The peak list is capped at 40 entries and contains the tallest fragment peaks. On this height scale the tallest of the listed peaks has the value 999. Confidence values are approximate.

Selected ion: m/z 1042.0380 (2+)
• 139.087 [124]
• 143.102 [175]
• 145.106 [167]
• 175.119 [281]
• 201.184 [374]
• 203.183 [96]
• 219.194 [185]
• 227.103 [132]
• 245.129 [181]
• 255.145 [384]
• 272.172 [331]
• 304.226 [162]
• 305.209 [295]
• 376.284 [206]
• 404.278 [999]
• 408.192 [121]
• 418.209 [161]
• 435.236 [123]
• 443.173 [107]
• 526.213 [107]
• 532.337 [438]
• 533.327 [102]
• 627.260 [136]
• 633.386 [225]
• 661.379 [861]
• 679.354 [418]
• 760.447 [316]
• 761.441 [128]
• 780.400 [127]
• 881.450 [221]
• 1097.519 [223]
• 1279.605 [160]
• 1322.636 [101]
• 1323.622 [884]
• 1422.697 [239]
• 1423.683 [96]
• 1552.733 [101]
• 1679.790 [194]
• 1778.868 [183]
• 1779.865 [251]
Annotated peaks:
175.119 → y1
227.103 → int PQ(deam)
245.129 → int PF
255.145 → y2-17
272.172 → y2
376.284 → a1
404.278 → b1
408.192 → int PFY
418.209 → y3-17
435.236 → y3
443.173 → int PQ(deam)SE
532.337 → b2
633.386 → a3
661.379 → b3
679.354 → y5
760.447 → b4
780.400 → y6
881.450 → y7
1097.519 → y9
1323.622 → y11
1422.697 → y12
1679.790 → y14
Rank 1: (itraq8)-VQEVPQ(deam)SETTPFYPR, very strong
Modified residues: an iTRAQ 8-plex tag on the N-terminus and deamidation on Q6
Molecular formula: C87[13C]7H143N22[15N]O30
Theoretical neutral mass: 2082.0576 Da
Mass error: +1.8 ppm
Share of listed intensity explained: 71%
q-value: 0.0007
Organism: Phaeodactylum tricornutum
Neutral mass: 2082.061 Da
Order taken from the database: P5-Q6, S7-E8, P11-F12

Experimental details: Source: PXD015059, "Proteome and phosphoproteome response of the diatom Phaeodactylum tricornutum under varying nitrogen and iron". The sample under study is from Phaeodactylum tricornutum. Sample conditions: material: cells. Cleaved with trypsin. Measurements were performed with LTQ Orbitrap Velos as the instrument.